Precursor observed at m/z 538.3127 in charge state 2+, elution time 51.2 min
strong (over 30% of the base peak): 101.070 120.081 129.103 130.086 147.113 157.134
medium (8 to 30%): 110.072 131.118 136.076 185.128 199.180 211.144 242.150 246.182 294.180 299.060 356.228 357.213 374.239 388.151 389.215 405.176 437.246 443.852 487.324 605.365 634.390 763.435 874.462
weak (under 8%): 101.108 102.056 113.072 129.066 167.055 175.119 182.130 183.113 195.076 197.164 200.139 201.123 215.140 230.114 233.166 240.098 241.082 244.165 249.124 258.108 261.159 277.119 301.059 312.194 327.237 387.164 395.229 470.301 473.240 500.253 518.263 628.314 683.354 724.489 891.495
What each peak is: 147.113 [y_1 +K], 246.182 [y_2 +V], 374.239 [y_3 +Q], 487.324 [y_4 +L], 244.165 [y_4(2+)], 634.390 [y_5 +F], 763.435 [y_6 +E], 891.495 [y_7 +Q], 185.128 [b_2 +AL], 129.103 [y_1-18], 130.086 [y_1-17], 356.228 [y_3-18], 357.213 [y_3-17], 470.301 [y_4-17], 874.462 [y_7-17], 437.246 [y_7-18(2+)], 157.134 [a_2], 230.114 [internal QE-28], 233.166 [internal FL-28], 240.098 [internal QE-18], 242.150 [internal LQ], 249.124 [internal EF-28], 258.108 [internal QE], 261.159 [internal FL], 277.119 [internal EF], 387.164 [internal QEF-18], 389.215 [internal FLQ], 405.176 [internal QEF], 518.263 [internal LQEF], 101.070 [imm. Q], 101.108 [imm. K], 102.056 [imm. E], 120.081 [imm. F]
Possible peptides:
1) ALQEFLQVK	0.99
Chemical formula: C50H82N12O14; Theoretical neutral mass: 1074.6073 Da; Error: +3.3 ppm; Intensity explained: 75%; Bond coverage: 7 of 8; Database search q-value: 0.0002; Protein match: shikimate dehydrogenase (NADP(+)) (FUT82_02890, A0A0B7H2V4); Residues: 339-347; Precursor neutral mass: 1074.611 Da

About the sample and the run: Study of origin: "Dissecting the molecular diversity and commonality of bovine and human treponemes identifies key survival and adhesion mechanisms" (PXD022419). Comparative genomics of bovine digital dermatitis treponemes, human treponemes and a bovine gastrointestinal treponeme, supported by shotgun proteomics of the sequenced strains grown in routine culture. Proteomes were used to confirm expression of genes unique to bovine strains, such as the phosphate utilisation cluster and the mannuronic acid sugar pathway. Sample conditions: material: cell pellet. The enzyme used for digestion was trypsin. The peptides were measured on Q Exactive.